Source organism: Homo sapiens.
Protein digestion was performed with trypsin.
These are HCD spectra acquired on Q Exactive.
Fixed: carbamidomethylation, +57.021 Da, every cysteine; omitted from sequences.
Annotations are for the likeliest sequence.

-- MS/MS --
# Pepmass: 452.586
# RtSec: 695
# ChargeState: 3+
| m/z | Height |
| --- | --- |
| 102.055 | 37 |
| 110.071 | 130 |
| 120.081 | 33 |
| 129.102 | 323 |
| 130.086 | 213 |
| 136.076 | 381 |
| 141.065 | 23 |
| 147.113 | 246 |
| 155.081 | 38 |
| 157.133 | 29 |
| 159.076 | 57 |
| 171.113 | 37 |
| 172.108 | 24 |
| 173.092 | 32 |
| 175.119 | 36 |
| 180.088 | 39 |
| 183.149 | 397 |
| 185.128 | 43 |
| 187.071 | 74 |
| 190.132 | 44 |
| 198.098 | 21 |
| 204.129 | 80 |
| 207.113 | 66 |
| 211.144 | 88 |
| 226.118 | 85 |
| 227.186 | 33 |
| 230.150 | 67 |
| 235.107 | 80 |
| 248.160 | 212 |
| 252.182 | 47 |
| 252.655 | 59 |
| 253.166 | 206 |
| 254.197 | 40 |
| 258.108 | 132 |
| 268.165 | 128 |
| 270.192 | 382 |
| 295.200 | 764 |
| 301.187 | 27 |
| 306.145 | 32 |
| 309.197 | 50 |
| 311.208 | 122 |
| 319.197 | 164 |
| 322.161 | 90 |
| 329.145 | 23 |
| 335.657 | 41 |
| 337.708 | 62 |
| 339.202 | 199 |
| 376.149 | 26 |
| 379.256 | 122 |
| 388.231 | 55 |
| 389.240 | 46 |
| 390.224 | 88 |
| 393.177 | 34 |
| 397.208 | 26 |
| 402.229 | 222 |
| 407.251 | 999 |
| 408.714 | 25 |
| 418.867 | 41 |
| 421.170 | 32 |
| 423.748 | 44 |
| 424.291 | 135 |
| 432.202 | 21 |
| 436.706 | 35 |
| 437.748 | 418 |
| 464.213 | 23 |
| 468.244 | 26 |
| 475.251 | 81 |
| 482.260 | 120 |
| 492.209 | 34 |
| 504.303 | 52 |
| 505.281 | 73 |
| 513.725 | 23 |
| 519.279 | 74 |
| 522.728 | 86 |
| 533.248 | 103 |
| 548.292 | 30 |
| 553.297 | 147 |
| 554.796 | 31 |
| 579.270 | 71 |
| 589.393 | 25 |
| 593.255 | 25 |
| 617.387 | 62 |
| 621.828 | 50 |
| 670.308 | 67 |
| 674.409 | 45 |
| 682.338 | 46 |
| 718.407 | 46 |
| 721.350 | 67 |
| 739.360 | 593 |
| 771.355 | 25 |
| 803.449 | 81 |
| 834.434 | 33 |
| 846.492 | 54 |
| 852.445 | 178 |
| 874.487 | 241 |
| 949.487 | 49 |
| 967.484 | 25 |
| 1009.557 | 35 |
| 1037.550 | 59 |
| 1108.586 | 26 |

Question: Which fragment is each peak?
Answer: 147.11 y1+, 248.16 y2+, 319.20 y3+, 482.26 y4+, 553.30 y5+, 682.34 y6+, 739.36 y7+, 852.45 y8+, 475.25 y9++, 621.83 y11++, 270.19 b2+, 407.25 b3+, 204.13 b3++, 504.30 b4+, 252.66 b4++, 617.39 b5+, 309.20 b5++, 674.41 b6+, 337.71 b6++, 803.45 b7+, 402.23 b7++, 874.49 b8+, 437.75 b8++, 1037.55 b9+, 519.28 b9++, 1108.59 b10+, 554.80 b10++, 129.10 y1-H2O+, 130.09 y1-NH3+, 230.15 y2-H2O+, 301.19 y3-H2O+, 721.35 y7-H2O+, 834.43 y8-H2O+, 252.18 b2-H2O+, 253.17 b2-NH3+, 389.24 b3-H2O+, 390.22 b3-NH3+, 379.26 a3+, 589.39 a5+, 846.49 a8+, 1009.56 a9+, 155.08 internal AT-H2O, 159.08 internal GE-CO, 171.11 internal LG, 173.09 internal AT, 183.15 internal PL-CO, 187.07 internal GE, 207.11 internal AY-CO, 211.14 internal PL, 235.11 internal AY, 258.11 internal GEA, 268.17 internal PLG, 306.15 internal AYA, 397.21 internal PLGE, 421.17 internal GEAY, 468.24 internal PLGEA, 102.06 imm E, 110.07 imm H, 136.08 imm Y

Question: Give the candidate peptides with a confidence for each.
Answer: LRHPLGEAYATK
Match probability: 0.99
Alternatives: nothing close
Probable co-eluting peptide: TPLGDTTHTCPR (3+), giving 175.12 y1+, 432.20 y3+, 533.25 y4+, 670.31 y5+, 771.36 y6+